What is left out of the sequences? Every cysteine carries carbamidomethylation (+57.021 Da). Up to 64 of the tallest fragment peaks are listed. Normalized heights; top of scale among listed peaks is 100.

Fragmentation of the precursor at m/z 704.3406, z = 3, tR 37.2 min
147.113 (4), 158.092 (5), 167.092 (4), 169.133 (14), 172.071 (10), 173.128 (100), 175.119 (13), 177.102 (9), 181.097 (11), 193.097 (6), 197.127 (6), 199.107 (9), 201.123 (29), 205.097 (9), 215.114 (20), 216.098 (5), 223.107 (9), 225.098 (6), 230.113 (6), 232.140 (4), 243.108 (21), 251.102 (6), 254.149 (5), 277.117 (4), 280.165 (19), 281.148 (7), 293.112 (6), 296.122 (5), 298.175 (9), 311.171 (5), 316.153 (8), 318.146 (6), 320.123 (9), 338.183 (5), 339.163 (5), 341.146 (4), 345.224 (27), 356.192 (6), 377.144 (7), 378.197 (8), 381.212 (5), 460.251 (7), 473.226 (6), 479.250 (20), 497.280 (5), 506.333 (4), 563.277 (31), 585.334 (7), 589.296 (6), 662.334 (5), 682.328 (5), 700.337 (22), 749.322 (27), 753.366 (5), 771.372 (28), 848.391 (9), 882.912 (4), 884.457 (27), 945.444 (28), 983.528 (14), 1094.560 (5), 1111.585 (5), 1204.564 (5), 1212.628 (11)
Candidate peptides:
- SLFGDSYETQVIAHGQGSSK (confident)
Modified residues: none | Calculated monoisotopic mass: 2109.9967 Da | Error: +1.5 ppm | Matched intensity: 50% | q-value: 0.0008
Peak annotations: 147.113 -> y(1), 173.128 -> a(2), 177.102 -> FG-28 internal, 201.123 -> b(2), 205.097 -> FG internal, 223.107 -> SY-28 internal, 230.113 -> TQ internal, 243.108 -> GQG internal, 251.102 -> SY internal, 293.112 -> YE internal, 320.123 -> FGD internal, 378.197 -> y(4), 563.277 -> y(6), 662.334 -> y(13)-18^2, 682.328 -> y(7)-18, 700.337 -> y(7), 753.366 -> y(8)-18, 771.372 -> y(8), 884.457 -> y(9), 983.528 -> y(10), 1094.560 -> y(11)-17, 1111.585 -> y(11), 1212.628 -> y(12)

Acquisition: The digestion used trypsin. The technique used to fragment the peptides was HCD.